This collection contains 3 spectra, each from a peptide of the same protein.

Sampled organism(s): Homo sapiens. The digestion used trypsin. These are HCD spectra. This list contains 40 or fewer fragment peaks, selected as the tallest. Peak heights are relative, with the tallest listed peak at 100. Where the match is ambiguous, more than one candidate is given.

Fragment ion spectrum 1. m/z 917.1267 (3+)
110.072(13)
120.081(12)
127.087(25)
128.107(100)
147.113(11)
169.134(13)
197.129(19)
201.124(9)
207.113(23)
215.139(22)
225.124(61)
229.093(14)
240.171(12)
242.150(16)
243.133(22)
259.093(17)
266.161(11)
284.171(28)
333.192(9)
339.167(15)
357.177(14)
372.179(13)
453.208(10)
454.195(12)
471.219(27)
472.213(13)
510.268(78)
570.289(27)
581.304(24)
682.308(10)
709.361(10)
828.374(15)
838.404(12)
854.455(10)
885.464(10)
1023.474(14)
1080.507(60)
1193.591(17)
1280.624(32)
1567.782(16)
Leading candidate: [Acetyl]-LSNNVEELLQSSLSLGGQEQAPEHK
Confidence: 0.99
Assignments:
- 147.113: y1 +K
- 284.171: y2 +H
- 207.113: y3 2+ +E
- 510.268: y4 +P
- 581.304: y5 +A
- 709.361: y6 +Q
- 838.404: y7 +E
- 1080.507: y10 +GGQ
- 1193.591: y11 +L
- 1280.624: y12 +S
- 1567.782: y15 +SSL
- 243.133: b2 +[Acetyl]-LS
- 357.177: b3 +N
- 471.219: b4 +N
- 570.289: b5 +V
- 828.374: b7 +EE
- 266.161: y2-H2O
- 225.124: b2-H2O
- 339.167: b3-H2O
- 453.208: b4-H2O
- 454.195: b4-NH3
- 682.308: b6-NH3
- 128.107: a1
- 215.139: a2
- 201.124: int. SL
- 229.093: int. NN
- 242.150: int. LQ
- 259.093: int. EE
- 372.179: int. EEL
- 110.072: imm. H

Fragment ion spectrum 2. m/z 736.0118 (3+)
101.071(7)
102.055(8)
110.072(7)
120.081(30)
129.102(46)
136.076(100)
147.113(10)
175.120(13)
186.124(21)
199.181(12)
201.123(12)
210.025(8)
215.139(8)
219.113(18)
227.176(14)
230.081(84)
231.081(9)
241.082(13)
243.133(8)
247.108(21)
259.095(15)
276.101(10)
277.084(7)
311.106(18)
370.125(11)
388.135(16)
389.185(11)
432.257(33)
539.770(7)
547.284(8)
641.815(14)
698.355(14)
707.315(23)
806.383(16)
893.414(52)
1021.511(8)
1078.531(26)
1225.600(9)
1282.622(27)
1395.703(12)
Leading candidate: YM[Oxidation]EEEILGFGKSVC[Carbamidomethyl]DSLGR
Confidence: 0.99
Assignments:
- 175.120: y1 +R
- 432.257: y4 +SLG
- 547.284: y5 +D
- 707.315: y6 +C[Carbamidomethyl]
- 806.383: y7 +V
- 893.414: y8 +S
- 1021.511: y9 +K
- 1078.531: y10 +G
- 539.770: y10 2+
- 1225.600: y11 +F
- 1282.622: y12 +G
- 641.815: y12 2+
- 1395.703: y13 +L
- 698.355: y13 2+
- 311.106: b2 +YM[Oxidation]
- 247.108: b2-CH4SO
- 186.124: int. GK
- 199.181: int. IL-CO
- 201.123: int. SL
- 215.139: int. EI-CO
- 227.176: int. IL
- 241.082: int. EE-H2O
- 243.133: int. EI
- 259.095: int. EE
- 277.084: int. M[Oxidation]E
- 370.125: int. EEE-H2O
- 388.135: int. EEE
- 102.055: imm. E
- 120.081: imm. F
- 136.076: imm. Y

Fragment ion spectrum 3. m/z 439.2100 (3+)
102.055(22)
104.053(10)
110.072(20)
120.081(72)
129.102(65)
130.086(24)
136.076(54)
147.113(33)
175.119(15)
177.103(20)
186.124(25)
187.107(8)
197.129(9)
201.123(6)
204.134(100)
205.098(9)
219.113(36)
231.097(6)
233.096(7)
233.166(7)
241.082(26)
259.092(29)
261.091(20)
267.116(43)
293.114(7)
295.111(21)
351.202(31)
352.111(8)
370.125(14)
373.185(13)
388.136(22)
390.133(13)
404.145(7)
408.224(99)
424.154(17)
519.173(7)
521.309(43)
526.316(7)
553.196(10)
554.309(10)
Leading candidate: YMEEEILGFGK
Confidence: 0.90
Assignments:
- 147.113: y1 +K
- 204.134: y2 +G
- 351.202: y3 +F
- 408.224: y4 +G
- 521.309: y5 +L
- 295.111: b2 +YM
- 424.154: b3 +E
- 553.196: b4 +E
- 129.102: y1-H2O
- 130.086: y1-NH3
- 186.124: y2-H2O
- 187.107: y2-NH3
- 267.116: a2
- 177.103: int. GF-CO
- 205.098: int. GF
- 231.097: int. EE-CO
- 233.096: int. ME-CO
- 241.082: int. EE-H2O
- 259.092: int. EE
- 261.091: int. ME
- 370.125: int. EEE-H2O
- 388.136: int. EEE
- 390.133: int. MEE
- 519.173: int. MEEE
- 102.055: imm. E
- 104.053: imm. M
- 120.081: imm. F
- 136.076: imm. Y

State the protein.
Acrosin-binding protein (ACRBP, Q8NEB7).

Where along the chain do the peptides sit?
LSNNVEELLQSSLSLGGQEQAPEHK (172-196), YMEEEILGFGK (348-358), YMEEEILGFGKSVCDSLGR (348-366).

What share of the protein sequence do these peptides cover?
44/543 residues (8%).